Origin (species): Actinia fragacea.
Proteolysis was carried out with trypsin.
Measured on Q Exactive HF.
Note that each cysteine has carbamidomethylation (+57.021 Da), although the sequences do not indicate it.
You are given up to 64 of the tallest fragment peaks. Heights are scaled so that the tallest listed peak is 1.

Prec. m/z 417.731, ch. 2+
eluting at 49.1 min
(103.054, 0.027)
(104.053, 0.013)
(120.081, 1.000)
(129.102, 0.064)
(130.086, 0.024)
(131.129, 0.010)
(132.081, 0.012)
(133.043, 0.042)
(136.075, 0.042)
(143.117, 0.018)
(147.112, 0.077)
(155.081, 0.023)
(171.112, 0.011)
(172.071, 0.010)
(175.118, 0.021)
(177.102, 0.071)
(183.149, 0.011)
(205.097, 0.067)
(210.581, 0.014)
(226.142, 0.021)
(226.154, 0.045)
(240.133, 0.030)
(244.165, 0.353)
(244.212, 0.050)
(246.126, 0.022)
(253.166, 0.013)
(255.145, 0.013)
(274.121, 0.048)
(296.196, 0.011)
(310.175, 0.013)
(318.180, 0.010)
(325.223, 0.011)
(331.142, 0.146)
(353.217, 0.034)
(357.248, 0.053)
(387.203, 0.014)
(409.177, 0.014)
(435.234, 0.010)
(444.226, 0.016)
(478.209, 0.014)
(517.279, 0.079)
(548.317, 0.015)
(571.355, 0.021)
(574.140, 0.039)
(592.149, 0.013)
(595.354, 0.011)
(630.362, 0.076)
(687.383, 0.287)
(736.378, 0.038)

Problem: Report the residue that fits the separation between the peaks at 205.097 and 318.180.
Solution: Peak-to-peak difference 113.083; matches leucine or isoleucine (L/I), residue mass 113.084.

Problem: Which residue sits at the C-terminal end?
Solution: Lysine (K)

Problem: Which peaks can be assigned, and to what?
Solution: [(147.112, "y1"), (244.165, "y2"), (357.248, "y3"), (517.279, "y4"), (630.362, "y5"), (687.383, "y6"), (205.097, "b2"), (318.180, "b3"), (478.209, "b4"), (129.102, "y1-18"), (130.086, "y1-17"), (226.154, "y2-18"), (177.102, "a2"), (143.117, "internal-GL-28"), (171.112, "internal-GL"), (246.126, "internal-LC-28"), (274.121, "internal-LC"), (331.142, "internal-GLC"), (387.203, "internal-LCL"), (444.226, "internal-GLCL"), (120.081, "F immonium"), (133.043, "C(cam) immonium")]

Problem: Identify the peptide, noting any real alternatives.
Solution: FGLCLPK
Posterior probability: 99%

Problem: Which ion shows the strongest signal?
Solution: Ion: F immonium. m/z: 120.081. Corresponds to the immonium ion of phenylalanine.

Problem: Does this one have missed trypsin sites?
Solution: None were missed.

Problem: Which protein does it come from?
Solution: Calcium-binding mitochondrial carrier protein Aralar1-like isoform X1 (LOC116308296, A0A6P8J4H7, Actinia tenebrosa), residues 678 to 684; it is shared, with other genes numbering 1.